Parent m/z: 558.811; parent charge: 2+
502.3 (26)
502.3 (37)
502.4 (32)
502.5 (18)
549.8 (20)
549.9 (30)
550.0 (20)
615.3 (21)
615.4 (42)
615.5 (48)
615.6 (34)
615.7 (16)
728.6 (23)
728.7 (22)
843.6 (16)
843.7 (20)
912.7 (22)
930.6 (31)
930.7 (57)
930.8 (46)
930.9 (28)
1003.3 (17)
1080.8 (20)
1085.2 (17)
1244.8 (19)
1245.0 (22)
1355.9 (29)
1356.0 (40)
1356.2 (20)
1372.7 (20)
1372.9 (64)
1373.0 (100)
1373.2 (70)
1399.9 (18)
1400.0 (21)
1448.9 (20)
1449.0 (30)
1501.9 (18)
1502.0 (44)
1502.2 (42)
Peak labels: y4 (502.5) | y5 (615.5) | y6 (728.7) | y7 (843.7) | y8 (930.7) | y8-H2O (912.7) | p-H2O++ (549.9)
Proposed sequence: DASDIILLEK [firm, 99%]
PTMs: none
Explained intensity: 18%
Bonds covered: 5 of 9

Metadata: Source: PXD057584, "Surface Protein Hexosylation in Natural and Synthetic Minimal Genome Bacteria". The study's record names Mycoplasmoides genitalium G37 and Mycoplasma mycoides subsp. capri str. GM12. Experimental condition: strain: JCVI-Syn3A; material: membrane-enriched cell fraction; genotype: synthetic minimal genome; medium: SP4 medium with 3 mg/mL maltose; time: stationary phase; extract: trypsin/Lys-C digest, C18 cleanup. Digestion protease: trypsin. Mass spectrometer: LTQ Orbitrap Velos Pro. The fragment scans are low resolution (about ±0.5 m/z).